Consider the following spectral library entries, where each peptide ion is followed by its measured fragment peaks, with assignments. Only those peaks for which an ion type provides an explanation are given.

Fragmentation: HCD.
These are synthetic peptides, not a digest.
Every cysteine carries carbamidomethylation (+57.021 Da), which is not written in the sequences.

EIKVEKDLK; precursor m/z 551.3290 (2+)
129.102=142 = y1-H2O+, 147.113=45 = y1+, 215.139=48 = a2+, 242.186=21 = y2-H2O+, 243.133=15 = b2+
260.197=238 = y2+, 375.224=14 = y3+, 421.263=11 = y7-H2O++, 430.266=89 = y7++, 452.286=24 = b4-H2O+
470.298=16 = b4+, 486.808=69 = y8++, 503.319=16 = y4+, 542.324=999 = parent-H2O++, 581.329=11 = b5-H2O+
599.342=11 = b5+, 632.363=44 = y5+, 713.420=14 = y6-H2O+, 731.429=76 = y6+, 824.451=95 = b7-H2O+
842.463=82 = b7+, 859.528=55 = y7+, 937.536=17 = b8-H2O+, 955.549=24 = b8+
Confidence in the match: 99%

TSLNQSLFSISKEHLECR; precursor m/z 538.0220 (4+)
120.081=933 = Imm-F, 161.092=250 = a2+, 173.128=173 = int SL-CO, 189.087=251 = b2+, 201.123=154 = int SL
207.112=343 = int FS-CO, 235.107=287 = int FS, 243.107=81 = int NQ, 284.159=108 = b3-H2O+, 420.211=87 = y10+++
469.234=204 = y11+++, 529.754=302 = y8++, 533.517=155 = parent-H2O++++, 533.770=241 = parent-NH3++++, 535.940=82 = y13+++
578.624=112 = y14+++, 586.297=231 = y9++, 613.291=126 = b6-H2O+, 616.639=493 = y15+++, 629.813=769 = y10++
631.303=78 = b6+, 654.333=734 = y16+++, 683.345=222 = y17+++, 683.678=342 = y17+++ isotope, 703.347=999 = y11++
759.888=160 = y12++, 803.404=365 = y13++, 867.433=184 = y14++, 924.461=80 = y15++
Confidence in the match: 99%

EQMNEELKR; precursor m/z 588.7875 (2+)
101.071=122 = Imm-Q, 102.055=263 = a1+, 104.053=283 = Imm-M, 158.092=101 = y1-NH3+, 175.119=999 = y1+
215.138=382 = int EL-CO, 240.097=706 = b2-H2O+, 241.081=129 = b2-NH3+, 243.134=140 = int EL, 246.090=103 = int MN
258.108=371 = b2+, 286.187=87 = y2-NH3+, 303.213=123 = y2+, 328.692=102 = y5-H2O++, 416.299=229 = y3+
451.723=93 = y7-NH3++, 515.757=146 = y8-NH3++, 545.342=434 = y4+, 579.785=142 = parent-H2O++, 656.375=150 = y5-H2O+
674.384=432 = y5+, 771.403=348 = y6-NH3+, 788.430=924 = y6+, 902.440=452 = y7-NH3+, 919.468=945 = y7+
Confidence in the match: 99%